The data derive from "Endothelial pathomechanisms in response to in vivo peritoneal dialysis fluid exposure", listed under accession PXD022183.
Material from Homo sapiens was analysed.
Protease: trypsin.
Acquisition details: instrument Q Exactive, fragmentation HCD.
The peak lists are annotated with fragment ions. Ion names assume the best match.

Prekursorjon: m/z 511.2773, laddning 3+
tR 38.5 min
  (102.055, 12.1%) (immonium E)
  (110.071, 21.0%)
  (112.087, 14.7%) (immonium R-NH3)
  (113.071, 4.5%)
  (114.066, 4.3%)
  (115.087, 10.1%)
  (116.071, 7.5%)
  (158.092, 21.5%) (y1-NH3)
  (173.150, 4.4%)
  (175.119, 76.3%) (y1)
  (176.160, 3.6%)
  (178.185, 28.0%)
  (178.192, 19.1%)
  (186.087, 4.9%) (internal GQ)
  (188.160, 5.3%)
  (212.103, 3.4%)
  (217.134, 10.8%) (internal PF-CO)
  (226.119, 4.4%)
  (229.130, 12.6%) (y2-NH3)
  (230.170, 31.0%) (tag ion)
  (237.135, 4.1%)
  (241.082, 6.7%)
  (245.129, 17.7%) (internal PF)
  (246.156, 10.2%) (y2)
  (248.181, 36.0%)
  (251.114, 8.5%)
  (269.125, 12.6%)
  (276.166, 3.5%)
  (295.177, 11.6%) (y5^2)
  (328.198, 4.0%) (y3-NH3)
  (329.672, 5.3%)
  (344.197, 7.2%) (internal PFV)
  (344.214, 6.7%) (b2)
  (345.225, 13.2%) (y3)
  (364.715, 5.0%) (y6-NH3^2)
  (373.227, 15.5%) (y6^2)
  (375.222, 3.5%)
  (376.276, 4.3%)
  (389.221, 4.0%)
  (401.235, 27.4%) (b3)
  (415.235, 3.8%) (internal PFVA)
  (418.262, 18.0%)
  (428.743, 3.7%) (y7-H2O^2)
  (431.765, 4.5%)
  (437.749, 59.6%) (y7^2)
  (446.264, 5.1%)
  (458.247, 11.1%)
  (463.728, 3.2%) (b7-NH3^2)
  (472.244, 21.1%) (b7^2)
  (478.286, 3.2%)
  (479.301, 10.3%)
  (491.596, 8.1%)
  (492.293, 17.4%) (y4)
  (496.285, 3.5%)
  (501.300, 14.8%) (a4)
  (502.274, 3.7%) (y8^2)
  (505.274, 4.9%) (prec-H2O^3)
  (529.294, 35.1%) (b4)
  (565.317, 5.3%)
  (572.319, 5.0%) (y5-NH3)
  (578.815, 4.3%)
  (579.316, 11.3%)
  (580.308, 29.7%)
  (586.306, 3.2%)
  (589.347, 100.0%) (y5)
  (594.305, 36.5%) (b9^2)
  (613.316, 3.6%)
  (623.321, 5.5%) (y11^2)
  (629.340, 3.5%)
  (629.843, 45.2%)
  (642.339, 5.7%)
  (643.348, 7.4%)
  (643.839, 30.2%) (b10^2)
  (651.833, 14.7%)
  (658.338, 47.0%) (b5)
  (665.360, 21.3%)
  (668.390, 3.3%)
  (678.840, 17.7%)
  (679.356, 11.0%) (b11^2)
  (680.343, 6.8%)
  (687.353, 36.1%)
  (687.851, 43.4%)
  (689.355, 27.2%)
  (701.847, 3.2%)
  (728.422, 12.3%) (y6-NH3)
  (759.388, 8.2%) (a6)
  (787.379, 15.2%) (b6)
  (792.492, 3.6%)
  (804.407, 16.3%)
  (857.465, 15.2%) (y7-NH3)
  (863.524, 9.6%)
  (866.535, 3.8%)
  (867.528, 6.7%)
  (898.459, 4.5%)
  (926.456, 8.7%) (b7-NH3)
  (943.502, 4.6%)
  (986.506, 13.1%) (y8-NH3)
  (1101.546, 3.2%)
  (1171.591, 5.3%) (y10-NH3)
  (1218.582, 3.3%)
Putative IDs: {"(+229.16)-GGGQEERPFVAR": 0.99}
Modifications: a TMT 6/10/11-plex tag on the N-terminus | Matched intensity: 56% | Bonds covered: 11 of 11 | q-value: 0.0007 | Measured neutral mass: 1530.810 Da | Residues whose order the peaks leave open: none